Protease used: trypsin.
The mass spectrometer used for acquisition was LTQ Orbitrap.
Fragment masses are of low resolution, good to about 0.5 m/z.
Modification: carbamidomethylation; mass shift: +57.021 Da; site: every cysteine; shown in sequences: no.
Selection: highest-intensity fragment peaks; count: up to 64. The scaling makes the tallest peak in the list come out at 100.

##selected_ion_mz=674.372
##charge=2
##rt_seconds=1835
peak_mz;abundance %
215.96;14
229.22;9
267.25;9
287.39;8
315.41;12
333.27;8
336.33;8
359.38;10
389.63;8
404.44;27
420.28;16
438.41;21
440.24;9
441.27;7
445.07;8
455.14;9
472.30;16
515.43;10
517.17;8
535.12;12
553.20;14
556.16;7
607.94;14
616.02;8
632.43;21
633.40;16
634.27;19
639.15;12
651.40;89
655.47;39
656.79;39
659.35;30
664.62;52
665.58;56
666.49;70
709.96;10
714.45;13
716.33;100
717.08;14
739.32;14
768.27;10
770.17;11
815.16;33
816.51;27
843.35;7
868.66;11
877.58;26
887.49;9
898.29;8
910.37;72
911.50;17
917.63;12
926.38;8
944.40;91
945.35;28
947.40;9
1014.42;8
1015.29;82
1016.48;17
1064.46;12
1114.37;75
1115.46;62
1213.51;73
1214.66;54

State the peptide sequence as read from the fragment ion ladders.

Neutral precursor mass: 1346.729 Da, from m/z 674.372 at charge 2+.

y ladder, read from the C-terminal end, beginning with water plus a proton (19.018):
y? 438.41: +419.39 = an unresolved gap
y? 553.20: +114.79 = D
y? 716.33: +163.13 = Y
y? 815.16: +98.83 = V
y? 944.40: +129.24 = E
y? 1015.29: +70.89 = A
y? 1114.37: +99.08 = V
y? 1213.51: +99.14 = V
The last y ion falls 134.23 short of MH+, which corresponds to an unresolved gap

Series: b; read from: N-terminus; start: a proton (1.007):
b? 333.27: +332.26 = an unresolved gap
b? 404.44: +71.17 = A
b? 632.43: +227.99 = a gap that may be D + L/I, or E + V, or M + P, or N + N (this step gives no order)
b? 910.37: +277.94 = a gap that may be D + Y, or F + M, or M + M(+15.99) (this step gives no order)
Between the last b ion and the whole peptide (MH+ - H2O): 419.36 = an unresolved gap

These singly charged ions give only part of the sequence: [134.23 Da]VVAEVYD[419.39 Da].

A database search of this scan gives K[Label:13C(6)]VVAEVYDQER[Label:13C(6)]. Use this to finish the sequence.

K[Label:13C(6)] weighs 134.115, for the gap of 134.23.
QER[Label:13C(6)] weighs 419.222, for the gap of 419.39.
Calculated mass 1346.723 Da; observed 1346.729 Da.

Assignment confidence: confident
Fragment annotation: b(2)-18 215.96, b(5)^2 267.25, b(3) 333.27, b(4) 404.44, y(3) 438.41, y(4)-18 535.12, y(4) 553.20, b(6) 632.43, precursor-18^2 665.58, y(5) 716.33, y(6) 815.16, b(8) 910.37, b(8) iso1 911.50, y(7)-18 926.38, y(7) 944.40, y(7) iso1 945.35, y(8) 1015.29, y(8) iso1 1016.48, y(9) 1114.37, y(9) iso1 1115.46, y(10) 1213.51, y(10) iso1 1214.66